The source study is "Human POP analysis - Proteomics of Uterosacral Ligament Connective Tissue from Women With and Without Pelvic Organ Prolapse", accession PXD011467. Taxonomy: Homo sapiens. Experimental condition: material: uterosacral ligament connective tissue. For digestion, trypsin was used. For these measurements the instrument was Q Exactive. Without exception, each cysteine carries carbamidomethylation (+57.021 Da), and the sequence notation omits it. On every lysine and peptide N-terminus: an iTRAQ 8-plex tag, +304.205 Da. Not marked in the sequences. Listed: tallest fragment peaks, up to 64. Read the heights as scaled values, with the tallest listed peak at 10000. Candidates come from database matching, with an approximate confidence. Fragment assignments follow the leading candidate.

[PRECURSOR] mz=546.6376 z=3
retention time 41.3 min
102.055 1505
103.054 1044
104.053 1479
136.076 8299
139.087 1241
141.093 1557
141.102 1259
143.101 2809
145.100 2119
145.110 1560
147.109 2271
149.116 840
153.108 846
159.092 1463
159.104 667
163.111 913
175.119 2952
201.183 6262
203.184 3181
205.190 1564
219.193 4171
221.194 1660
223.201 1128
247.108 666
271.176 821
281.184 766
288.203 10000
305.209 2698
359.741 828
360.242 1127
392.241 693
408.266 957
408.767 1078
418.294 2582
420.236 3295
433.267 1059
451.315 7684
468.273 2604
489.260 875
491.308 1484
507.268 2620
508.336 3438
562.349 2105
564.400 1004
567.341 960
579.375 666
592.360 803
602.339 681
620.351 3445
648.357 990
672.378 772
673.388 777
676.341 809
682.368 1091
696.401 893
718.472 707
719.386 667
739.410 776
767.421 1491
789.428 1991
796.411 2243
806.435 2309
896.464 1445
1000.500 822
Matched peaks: 451.32 is y(1)+, 579.38 is y(2)+, 420.24 is b(1)+, 507.27 is b(2)+, 620.35 is b(3)+, 767.42 is b(4)+, 896.46 is b(5)+, 562.35 is y(2)-NH3+, 489.26 is b(2)-H2O+, 602.34 is b(3)-H2O+, 392.24 is a(1)+, 592.36 is a(3)+, 102.06 is imm(E), 136.08 is imm(Y), 305.21 is intact tag
Peptide: N(deam)SLFEYQK (0.99)
Monoisotopic mass: 1636.8922 Da | Precursor error: -0.7 ppm | Bonds covered: 7 of 7 | Organism: Homo sapiens